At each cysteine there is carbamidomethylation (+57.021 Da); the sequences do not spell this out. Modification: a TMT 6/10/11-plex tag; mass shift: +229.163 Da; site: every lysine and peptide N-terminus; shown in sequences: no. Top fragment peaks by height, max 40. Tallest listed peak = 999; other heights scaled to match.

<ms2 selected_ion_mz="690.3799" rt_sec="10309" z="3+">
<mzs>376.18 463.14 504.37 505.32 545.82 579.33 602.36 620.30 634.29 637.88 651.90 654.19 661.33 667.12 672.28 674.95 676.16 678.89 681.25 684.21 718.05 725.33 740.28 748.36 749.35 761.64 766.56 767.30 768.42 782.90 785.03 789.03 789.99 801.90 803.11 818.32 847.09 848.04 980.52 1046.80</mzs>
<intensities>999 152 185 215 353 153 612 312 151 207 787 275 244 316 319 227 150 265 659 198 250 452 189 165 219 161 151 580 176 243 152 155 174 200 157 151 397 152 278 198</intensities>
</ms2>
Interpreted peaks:
376.18,y1
505.32,y2
545.82,b7²⁺
602.36,b8²⁺
620.30,y3
651.90,b9²⁺
725.33,b10²⁺
740.28,y10²⁺
749.35,y4-H2O
767.30,y4
768.42,y4 13C
782.90,b11²⁺
847.09,b12²⁺
Matches:
1. VYVELQELVM(ox)DEK (confidence 99%)
Modified residues: oxidation on M10 | Formula: C87[13C]8H155N17[15N]2O29S | Calculated mass: 2068.1168 Da | Precursor error: +0.5 ppm | Explained intensity: 49% | Species: Homo sapiens | Measured neutral mass: 2068.118 Da

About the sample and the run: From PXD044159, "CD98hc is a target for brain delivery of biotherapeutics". Sample from Homo sapiens. For digestion, trypsin was used. Instrument = Orbitrap Fusion; fragmentation = CID. MS2 resolution: low (0.5 m/z tolerance).